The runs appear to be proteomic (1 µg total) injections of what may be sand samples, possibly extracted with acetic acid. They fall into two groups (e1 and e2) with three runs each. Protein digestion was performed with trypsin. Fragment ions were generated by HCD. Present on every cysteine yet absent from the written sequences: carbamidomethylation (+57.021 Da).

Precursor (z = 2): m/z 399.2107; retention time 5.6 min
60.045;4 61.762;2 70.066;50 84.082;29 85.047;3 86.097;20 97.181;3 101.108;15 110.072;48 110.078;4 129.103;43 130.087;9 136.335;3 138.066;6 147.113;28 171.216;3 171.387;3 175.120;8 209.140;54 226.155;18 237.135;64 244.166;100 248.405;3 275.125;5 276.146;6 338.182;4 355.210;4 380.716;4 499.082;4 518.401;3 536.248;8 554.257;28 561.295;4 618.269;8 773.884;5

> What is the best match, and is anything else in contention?
HVTTDPK
Assignment confidence: 98%

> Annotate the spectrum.
147.113: y1, 244.166: y2, 237.135: b2, 338.182: b3, 554.257: b5, 129.103: y1-H2O, 130.087: y1-NH3, 226.155: y2-H2O, 536.248: b5-H2O, 209.140: a2, 70.066: Imm-P, 84.082: Imm-K-NH3, 101.108: Imm-K, 110.072: Imm-H

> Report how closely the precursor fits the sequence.
The calculated m/z is 399.2112, so the error is -1.3 ppm.

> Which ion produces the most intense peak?
The ion observed at m/z 244.166 is y2. It represents the last 2 residues (PK), charge 1+.